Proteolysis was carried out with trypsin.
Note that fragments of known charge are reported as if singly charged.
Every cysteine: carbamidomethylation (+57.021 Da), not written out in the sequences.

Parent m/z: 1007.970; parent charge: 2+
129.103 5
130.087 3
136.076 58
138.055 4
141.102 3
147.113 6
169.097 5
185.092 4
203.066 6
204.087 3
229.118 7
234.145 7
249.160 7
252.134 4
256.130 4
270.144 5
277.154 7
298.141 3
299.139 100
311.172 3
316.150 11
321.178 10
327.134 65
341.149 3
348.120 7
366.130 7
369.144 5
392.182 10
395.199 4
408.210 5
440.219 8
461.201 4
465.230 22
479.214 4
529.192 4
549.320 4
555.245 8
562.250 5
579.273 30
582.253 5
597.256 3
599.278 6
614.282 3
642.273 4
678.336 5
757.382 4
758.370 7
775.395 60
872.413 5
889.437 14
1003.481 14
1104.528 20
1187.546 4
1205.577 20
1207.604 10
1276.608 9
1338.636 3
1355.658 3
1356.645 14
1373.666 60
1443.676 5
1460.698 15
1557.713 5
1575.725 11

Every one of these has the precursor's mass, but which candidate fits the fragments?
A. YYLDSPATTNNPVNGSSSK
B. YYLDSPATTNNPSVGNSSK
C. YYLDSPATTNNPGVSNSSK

Best fit: A
Totals of matched b and y ions: 20 for A, 17 for B and 17 for C.

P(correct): 0.99
Assignments: 147.11 is y1; 234.15 is y2; 321.18 is y3; 408.21 is y4; 465.23 is y5; 579.27 is y6; 678.34 is y7; 775.40 is y8; 889.44 is y9; 1003.48 is y10; 1104.53 is y11; 1205.58 is y12; 1276.61 is y13; 1373.67 is y14; 1460.70 is y15; 1575.73 is y16; 327.13 is b2; 440.22 is b3; 555.25 is b4; 642.27 is b5; 129.10 is y1-H2O; 130.09 is y1-NH3; 562.25 is y6-NH3; 757.38 is y8-H2O; 758.37 is y8-NH3; 872.41 is y9-NH3; 1355.66 is y14-H2O; 1356.65 is y14-NH3; 1443.68 is y15-NH3; 1557.71 is y16-H2O; 299.14 is a2; 614.28 is a5; 141.10 is internal-PA-CO; 169.10 is internal-PA; 185.09 is internal-SP; 203.07 is internal-DS; 229.12 is internal-LD; 249.16 is internal-YL-CO; 252.13 is internal-PAT-H2O; 256.13 is internal-SPA; 270.14 is internal-PAT; 277.15 is internal-YL; 298.14 is internal-LDS-H2O; 311.17 is internal-NPV; 316.15 is internal-LDS; 392.18 is internal-YLD; 479.21 is internal-YLDS; 599.28 is internal-PATTNN; 136.08 is immonium Y